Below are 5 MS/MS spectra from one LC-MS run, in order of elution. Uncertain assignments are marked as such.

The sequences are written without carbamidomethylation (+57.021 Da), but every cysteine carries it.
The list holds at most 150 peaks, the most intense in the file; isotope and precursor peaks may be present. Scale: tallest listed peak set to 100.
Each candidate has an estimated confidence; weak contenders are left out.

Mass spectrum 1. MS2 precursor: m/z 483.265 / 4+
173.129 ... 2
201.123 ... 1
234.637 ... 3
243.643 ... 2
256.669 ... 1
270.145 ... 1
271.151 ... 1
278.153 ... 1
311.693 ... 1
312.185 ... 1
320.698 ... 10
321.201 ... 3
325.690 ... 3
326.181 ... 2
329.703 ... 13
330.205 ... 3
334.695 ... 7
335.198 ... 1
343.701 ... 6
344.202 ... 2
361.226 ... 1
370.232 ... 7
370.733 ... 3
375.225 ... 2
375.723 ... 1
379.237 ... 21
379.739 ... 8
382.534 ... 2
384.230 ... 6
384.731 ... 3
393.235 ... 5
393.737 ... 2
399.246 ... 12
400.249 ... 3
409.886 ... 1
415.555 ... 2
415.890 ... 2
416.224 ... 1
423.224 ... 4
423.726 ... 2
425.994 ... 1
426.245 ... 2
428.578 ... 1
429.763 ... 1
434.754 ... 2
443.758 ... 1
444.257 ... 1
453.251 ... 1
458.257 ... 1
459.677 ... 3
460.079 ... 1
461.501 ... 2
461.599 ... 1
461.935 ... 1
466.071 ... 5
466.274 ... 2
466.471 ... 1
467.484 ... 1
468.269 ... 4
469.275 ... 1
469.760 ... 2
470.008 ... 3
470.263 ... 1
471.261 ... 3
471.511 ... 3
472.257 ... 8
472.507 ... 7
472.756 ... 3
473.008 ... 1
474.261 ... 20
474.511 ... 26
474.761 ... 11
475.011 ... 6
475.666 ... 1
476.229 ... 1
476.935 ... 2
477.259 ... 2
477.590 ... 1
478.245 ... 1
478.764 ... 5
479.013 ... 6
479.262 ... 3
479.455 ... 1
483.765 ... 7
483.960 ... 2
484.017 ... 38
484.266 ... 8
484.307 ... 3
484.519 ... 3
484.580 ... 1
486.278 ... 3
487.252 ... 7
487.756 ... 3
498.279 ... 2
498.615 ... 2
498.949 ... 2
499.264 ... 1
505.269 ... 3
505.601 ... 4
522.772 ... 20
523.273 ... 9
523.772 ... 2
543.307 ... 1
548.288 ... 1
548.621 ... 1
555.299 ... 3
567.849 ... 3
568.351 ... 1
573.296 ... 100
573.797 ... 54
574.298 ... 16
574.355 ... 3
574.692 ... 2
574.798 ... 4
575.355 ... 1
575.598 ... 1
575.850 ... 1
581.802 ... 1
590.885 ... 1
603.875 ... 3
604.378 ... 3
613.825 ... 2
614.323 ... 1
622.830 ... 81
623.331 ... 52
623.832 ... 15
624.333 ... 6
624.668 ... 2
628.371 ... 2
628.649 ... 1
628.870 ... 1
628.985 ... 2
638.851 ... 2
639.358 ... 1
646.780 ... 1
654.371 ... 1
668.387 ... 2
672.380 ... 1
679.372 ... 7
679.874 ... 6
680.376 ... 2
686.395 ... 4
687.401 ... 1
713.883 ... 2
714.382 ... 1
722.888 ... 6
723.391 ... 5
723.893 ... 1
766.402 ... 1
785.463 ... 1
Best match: RNKSSIVTAQGPRCSIR
Certainty: very high, 99%
Elemental formula: C78H140N30O25S; Cleavages seen: 10 of 16; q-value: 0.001; Protein: Uncharacterized protein (CHLRE_07g340200v5, A8ITK6); Protein positions: 154-170
Annotation: 173.129 is int SI-CO; 201.123 is int SI; 234.637 is b4-H2O++; 243.643 is b4++; 271.151 is b2; 278.153 is b5-H2O++; 334.695 is b6-H2O++; 335.198 is b6-H2O++ M+1; 343.701 is b6++; 344.202 is b6++ M+1; 382.534 is y10+++; 384.230 is b7-H2O++; 384.731 is b7-H2O++ M+1; 393.235 is b7++; 393.737 is b7++ M+1; 399.246 is b3; 400.249 is b3 M+1; 415.555 is y11+++; 415.890 is y11+++ M+1; 416.224 is y11+++ M+2; 423.224 is y7++; 423.726 is y7++ M+1; 434.754 is b8-H2O++; 443.758 is b8++; 444.257 is b8++ M+1; 453.251 is y12+++; 468.269 is b4-H2O; 469.275 is b4-H2O M+1; 478.245 is y8-H2O++; 478.764 is p-H2O++++; 479.013 is p-NH3++++; 479.262 is p-NH3++++ M+1; 486.278 is b4; 487.252 is y8++; 487.756 is y8++ M+1; 522.772 is y9++; 523.273 is y9++ M+1; 523.772 is y9++ M+2; 543.307 is b10++; 548.288 is b15+++; 548.621 is b15+++ M+1; 555.299 is b5-H2O; 573.296 is y10++; 573.797 is y10++ M+1; 574.298 is y10++ M+2; 574.798 is y10++ M+3; 613.825 is y11-H2O++; 614.323 is y11-H2O++ M+1; 622.830 is y11++; 623.331 is y11++ M+1; 623.832 is y11++ M+2; 624.333 is y11++ M+3; 668.387 is b6-H2O; 679.372 is y12++; 679.874 is y12++ M+1; 680.376 is y12++ M+2; 686.395 is b6; 687.401 is b6 M+1; 713.883 is y13-H2O++; 714.382 is y13-H2O++ M+1; 722.888 is y13++; 723.391 is y13++ M+1; 723.893 is y13++ M+2; 766.402 is y14++; 785.463 is b7

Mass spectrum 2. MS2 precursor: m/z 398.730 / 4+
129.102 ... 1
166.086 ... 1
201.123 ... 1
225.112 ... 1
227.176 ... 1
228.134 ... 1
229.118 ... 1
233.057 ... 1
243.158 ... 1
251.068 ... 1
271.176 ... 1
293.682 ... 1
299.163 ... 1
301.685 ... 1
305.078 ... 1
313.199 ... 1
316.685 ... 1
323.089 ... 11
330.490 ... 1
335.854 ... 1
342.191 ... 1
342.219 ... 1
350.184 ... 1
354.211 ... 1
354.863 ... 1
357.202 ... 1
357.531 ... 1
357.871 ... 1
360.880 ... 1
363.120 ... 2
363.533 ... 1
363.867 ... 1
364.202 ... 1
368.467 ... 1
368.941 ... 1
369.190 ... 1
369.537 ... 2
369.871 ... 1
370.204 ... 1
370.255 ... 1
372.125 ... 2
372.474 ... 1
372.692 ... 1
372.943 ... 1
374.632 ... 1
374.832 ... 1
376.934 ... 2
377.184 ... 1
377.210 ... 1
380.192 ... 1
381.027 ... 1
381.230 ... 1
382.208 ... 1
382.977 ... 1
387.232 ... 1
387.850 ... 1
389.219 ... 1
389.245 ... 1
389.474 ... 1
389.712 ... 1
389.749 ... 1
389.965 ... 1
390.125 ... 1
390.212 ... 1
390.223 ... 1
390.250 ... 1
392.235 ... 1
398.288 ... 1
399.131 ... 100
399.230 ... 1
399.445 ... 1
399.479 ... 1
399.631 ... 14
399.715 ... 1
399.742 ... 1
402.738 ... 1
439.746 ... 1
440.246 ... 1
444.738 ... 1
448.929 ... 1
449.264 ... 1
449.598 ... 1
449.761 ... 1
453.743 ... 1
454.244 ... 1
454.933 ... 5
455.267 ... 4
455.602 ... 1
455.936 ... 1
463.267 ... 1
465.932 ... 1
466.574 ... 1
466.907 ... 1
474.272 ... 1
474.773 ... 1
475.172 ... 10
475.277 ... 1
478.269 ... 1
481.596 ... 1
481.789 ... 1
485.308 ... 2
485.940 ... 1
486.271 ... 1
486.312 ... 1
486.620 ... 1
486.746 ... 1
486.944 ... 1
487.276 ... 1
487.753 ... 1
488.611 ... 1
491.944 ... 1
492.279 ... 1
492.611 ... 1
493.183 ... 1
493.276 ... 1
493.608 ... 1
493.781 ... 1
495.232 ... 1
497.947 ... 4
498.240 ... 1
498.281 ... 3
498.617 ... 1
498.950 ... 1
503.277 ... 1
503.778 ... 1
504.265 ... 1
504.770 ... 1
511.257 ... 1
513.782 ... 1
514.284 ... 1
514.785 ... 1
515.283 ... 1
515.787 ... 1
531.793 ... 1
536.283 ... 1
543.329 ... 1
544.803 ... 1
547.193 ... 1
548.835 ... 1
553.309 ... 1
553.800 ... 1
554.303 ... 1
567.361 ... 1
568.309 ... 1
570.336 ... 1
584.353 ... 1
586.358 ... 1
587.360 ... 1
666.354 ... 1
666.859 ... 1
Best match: VESVRPTHVTPQKL picked at isotope +1
Certainty: high, 85%
Elemental formula: C70H119N21O21; Cleavages seen: 6 of 13; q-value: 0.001; Protein: Ubiquinol oxidase (AOX1, O65000); Protein positions: 134-147
Annotation: 201.123 is a2; 229.118 is b2; 243.158 is y4++; 293.682 is y5++; 335.854 is b9+++; 354.211 is int PQK; 369.537 is b10+++; 369.871 is b10+++ M+1; 370.204 is b10+++ M+2; 402.738 is y7-H2O++; 444.738 is b8-H2O++; 453.743 is b8++; 454.244 is b8++ M+1; 454.933 is y12+++; 455.267 is y12+++ M+1; 455.602 is y12+++ M+2; 455.936 is y12+++ M+3; 485.308 is y4; 486.312 is y4 M+1; 497.947 is y13+++; 498.281 is y13+++ M+1; 498.617 is y13+++ M+2; 498.950 is y13+++ M+3; 503.277 is b9++; 503.778 is b9++ M+1; 536.283 is int PTHVT; 553.309 is b5-H2O; 553.800 is b10++; 554.303 is b10++ M+1; 586.358 is y5; 587.360 is y5 M+1; 666.354 is b12++; 666.859 is b12++ M+1

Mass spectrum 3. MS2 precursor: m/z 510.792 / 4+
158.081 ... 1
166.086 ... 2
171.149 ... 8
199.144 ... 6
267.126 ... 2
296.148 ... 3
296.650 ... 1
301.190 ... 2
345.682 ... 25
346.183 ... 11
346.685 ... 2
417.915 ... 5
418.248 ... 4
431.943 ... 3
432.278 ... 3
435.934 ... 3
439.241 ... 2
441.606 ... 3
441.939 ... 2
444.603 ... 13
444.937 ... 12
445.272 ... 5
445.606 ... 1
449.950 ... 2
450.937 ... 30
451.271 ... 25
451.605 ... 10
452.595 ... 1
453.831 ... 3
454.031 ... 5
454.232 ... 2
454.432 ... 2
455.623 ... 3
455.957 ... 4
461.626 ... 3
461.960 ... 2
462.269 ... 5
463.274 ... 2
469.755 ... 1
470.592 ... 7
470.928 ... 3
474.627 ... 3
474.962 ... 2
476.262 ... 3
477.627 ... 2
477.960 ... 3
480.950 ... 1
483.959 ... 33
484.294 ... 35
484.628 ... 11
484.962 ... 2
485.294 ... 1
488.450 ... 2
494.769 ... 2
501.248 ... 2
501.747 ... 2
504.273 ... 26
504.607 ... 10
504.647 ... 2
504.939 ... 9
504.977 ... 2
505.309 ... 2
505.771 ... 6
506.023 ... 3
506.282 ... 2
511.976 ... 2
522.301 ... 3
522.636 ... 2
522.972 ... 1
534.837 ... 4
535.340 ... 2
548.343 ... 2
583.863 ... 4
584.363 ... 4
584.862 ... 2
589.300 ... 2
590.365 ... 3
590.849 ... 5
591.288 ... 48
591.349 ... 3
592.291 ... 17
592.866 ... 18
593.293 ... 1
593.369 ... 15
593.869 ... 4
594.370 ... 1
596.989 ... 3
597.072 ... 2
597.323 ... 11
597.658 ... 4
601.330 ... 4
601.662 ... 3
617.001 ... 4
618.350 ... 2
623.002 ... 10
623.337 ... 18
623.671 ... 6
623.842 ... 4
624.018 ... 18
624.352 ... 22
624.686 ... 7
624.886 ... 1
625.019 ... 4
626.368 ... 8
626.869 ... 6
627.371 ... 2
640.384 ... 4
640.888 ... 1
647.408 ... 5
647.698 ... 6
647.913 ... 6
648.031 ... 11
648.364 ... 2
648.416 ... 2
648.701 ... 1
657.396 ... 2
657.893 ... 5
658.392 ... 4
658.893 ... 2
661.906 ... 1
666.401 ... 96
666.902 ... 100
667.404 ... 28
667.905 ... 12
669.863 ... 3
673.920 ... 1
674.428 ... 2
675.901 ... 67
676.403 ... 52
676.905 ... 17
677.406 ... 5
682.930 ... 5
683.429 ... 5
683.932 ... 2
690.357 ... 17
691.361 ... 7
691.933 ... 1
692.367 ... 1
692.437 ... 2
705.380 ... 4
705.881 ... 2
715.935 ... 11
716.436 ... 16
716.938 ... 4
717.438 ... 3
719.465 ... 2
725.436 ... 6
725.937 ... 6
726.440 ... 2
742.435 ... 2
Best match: VAAAKVRRAQEAVVN[Deamidated]GRPF
Certainty: high, 85%
Elemental formula: C89H150N30O25; Cleavages seen: 8 of 18; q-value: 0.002; Protein: ATP synthase gamma chain, chloroplastic (ATPC, P12113); Protein positions: 60-78
Annotation: 166.086 is y1; 171.149 is int VV-CO; 199.144 is int VV; 296.148 is y5++; 296.650 is y5++ M+1; 345.682 is y6++; 346.183 is y6++ M+1; 346.685 is y6++ M+2; 417.915 is b12+++; 418.248 is b12+++ M+1; 450.937 is b13+++; 451.271 is b13+++ M+1; 451.605 is b13+++ M+2; 476.262 is y4; 483.959 is b14+++; 484.294 is b14+++ M+1; 484.628 is b14+++ M+2; 484.962 is b14+++ M+3; 522.301 is b15+++; 522.636 is b15+++ M+1; 522.972 is b15+++ M+2; 590.849 is b11++; 591.288 is y5; 591.349 is b11++ M+1; 592.291 is y5 M+1; 593.293 is y5 M+2; 624.018 is y17+++; 624.352 is y17+++ M+1; 624.686 is y17+++ M+2; 625.019 is y17+++ M+3; 626.368 is b12++; 626.869 is b12++ M+1; 627.371 is b12++ M+2; 647.698 is y18+++; 648.031 is y18+++ M+1; 648.364 is y18+++ M+2; 648.701 is y18+++ M+3; 666.902 is b13-H2O++; 667.404 is b13-H2O++ M+1; 667.905 is b13-H2O++ M+2; 675.901 is b13++; 676.403 is b13++ M+1; 676.905 is b13++ M+2; 677.406 is b13++ M+3; 690.357 is y6; 691.361 is y6 M+1; 692.367 is y6 M+2; 716.436 is b14-H2O++; 716.938 is b14-H2O++ M+1; 717.438 is b14-H2O++ M+2; 725.436 is b14++; 725.937 is b14++ M+1; 726.440 is b14++ M+2

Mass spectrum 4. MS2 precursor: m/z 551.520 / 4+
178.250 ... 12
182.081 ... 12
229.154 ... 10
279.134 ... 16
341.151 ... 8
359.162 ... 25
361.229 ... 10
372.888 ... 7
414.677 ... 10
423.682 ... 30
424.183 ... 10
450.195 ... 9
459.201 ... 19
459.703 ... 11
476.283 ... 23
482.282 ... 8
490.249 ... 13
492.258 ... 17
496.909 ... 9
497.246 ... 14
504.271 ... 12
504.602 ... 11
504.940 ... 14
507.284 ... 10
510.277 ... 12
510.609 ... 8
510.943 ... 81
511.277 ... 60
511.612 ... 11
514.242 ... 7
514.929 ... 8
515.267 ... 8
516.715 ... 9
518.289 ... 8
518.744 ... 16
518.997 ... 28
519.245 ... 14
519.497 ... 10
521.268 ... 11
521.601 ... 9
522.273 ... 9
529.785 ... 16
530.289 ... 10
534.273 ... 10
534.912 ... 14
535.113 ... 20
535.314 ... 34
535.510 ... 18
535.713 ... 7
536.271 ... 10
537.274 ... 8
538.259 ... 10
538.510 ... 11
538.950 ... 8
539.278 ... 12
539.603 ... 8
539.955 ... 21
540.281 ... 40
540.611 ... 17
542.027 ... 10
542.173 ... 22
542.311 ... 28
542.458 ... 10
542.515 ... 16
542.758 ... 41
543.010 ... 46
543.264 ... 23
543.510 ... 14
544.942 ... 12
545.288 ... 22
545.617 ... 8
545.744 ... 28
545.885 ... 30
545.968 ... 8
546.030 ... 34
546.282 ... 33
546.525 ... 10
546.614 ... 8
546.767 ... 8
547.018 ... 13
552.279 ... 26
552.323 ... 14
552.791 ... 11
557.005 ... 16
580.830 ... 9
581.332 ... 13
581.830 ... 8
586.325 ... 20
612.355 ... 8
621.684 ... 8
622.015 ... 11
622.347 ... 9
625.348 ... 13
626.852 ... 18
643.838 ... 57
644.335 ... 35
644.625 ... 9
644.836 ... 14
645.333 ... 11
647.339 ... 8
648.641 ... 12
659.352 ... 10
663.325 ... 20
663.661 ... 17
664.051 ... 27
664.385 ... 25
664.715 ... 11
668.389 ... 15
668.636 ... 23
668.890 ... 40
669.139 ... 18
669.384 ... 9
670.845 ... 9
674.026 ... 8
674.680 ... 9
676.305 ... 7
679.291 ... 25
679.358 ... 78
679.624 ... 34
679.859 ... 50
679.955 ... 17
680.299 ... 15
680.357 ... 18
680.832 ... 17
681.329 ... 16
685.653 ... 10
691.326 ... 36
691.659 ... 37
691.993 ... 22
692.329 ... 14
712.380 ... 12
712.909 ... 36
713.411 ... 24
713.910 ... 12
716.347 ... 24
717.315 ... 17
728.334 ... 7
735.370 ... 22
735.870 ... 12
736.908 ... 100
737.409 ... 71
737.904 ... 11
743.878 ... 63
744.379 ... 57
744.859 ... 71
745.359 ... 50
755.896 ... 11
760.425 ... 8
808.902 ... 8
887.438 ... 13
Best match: SQRDTEEADIEKERQQQL
Certainty: very high, 99%
Elemental formula: C88H147N29O37; Cleavages seen: 8 of 17; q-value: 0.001; Protein: Uncharacterized protein (CHLRE_02g107550v5, A8I3U7); Protein positions: 113-130
Annotation: 359.162 is b6++; 414.677 is b7-H2O++; 423.682 is b7++; 424.183 is b7++ M+1; 450.195 is b8-H2O++; 459.201 is b8++; 459.703 is b8++ M+1; 516.715 is b9++; 521.268 is y8-NH3++; 529.785 is y8++; 530.289 is y8++ M+1; 547.018 is p-H2O++++; 586.325 is y9++; 643.838 is y10++; 644.335 is y10++ M+1; 644.836 is y10++ M+2; 645.333 is y10++ M+3; 648.641 is b16+++; 663.325 is y16+++; 663.661 is y16+++ M+1; 670.845 is y11-NH3++; 679.358 is y11++; 679.859 is y11++ M+1; 680.357 is y11++ M+2; 691.326 is b17+++; 691.659 is b17+++ M+1; 691.993 is b17+++ M+2; 692.329 is b17+++ M+3; 717.315 is b6; 735.370 is y12-NH3++; 735.870 is y12-NH3++ M+1; 743.878 is y12++; 744.379 is y12++ M+1

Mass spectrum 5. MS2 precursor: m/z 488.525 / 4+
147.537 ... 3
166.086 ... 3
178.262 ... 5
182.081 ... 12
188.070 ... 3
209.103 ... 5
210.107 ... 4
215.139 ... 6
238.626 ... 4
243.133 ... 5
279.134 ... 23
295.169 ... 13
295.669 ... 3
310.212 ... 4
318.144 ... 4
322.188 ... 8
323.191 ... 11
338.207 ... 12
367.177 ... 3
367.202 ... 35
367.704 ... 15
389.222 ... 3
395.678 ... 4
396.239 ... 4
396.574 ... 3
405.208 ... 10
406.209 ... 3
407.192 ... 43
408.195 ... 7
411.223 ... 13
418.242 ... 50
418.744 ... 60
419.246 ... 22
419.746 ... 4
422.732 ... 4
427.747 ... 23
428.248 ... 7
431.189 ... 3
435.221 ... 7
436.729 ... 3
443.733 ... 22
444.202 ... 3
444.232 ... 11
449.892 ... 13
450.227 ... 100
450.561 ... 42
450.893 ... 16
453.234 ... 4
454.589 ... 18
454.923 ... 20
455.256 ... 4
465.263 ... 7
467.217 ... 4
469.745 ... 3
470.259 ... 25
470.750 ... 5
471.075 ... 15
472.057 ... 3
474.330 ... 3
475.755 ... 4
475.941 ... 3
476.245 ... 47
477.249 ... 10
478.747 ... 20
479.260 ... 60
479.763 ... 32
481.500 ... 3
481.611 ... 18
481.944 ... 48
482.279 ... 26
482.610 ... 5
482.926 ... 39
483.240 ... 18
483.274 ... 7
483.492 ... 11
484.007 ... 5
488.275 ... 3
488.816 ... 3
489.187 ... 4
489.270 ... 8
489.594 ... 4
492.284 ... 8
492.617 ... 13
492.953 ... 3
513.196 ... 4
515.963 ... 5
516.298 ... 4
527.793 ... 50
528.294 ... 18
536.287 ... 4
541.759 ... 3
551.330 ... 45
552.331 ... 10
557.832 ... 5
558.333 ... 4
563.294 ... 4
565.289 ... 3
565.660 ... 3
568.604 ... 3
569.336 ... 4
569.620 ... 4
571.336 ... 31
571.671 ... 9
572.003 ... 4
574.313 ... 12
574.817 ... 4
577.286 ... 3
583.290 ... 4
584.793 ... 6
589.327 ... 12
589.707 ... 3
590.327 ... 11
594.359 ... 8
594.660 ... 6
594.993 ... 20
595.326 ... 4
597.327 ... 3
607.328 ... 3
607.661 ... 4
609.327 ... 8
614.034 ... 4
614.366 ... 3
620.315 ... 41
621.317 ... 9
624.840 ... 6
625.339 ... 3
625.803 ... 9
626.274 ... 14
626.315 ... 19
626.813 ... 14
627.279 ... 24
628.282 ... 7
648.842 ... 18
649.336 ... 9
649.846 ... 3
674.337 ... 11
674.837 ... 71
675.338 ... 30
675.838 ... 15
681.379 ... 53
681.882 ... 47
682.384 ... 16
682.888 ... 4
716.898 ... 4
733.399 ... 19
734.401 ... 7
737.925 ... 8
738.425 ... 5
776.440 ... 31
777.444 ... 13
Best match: TTRNKGKLFSDIIAERT picked at isotope +1
Certainty: low, 40%
Annotation: 238.626 is y4++; 295.169 is y5++; 295.669 is y5++ M+1; 405.208 is y3; 406.209 is y3 M+1; 443.733 is y8-H2O++; 444.232 is y8-H2O++ M+1; 454.589 is b12+++; 454.923 is b12+++ M+1; 455.256 is b12+++ M+2; 476.245 is y4; 477.249 is y4 M+1; 488.275 is p++++; 492.284 is b13+++; 492.617 is b13+++ M+1; 492.953 is b13+++ M+2; 515.963 is b14+++; 516.298 is b14+++ M+1; 589.327 is y5; 590.327 is y5 M+1; 624.840 is b11++; 625.339 is b11++ M+1; 681.379 is b12++; 681.882 is b12++ M+1; 682.384 is b12++ M+2; 682.888 is b12++ M+3; 737.925 is b13++; 738.425 is b13++ M+1

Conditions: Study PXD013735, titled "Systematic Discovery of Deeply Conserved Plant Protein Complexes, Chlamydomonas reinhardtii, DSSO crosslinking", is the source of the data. The sample material stems from Chlamydomonas reinhardtii. Native lysate fractionated on BioSep SEC-s-4000; fractions crosslinked with 0.5 mM DSSO for 1 h, ultrafiltered, reduced/alkylated, digested with trypsin or chymotrypsin, C18 desalted; Orbitrap Fusion Lumos, 135 min data-dependent MS2 (CID) and MS3 (HCD) crosslink method. Proteins were subjected to digestion with chymotrypsin. Recorded with CID fragmentation (instrument: Orbitrap Fusion Lumos).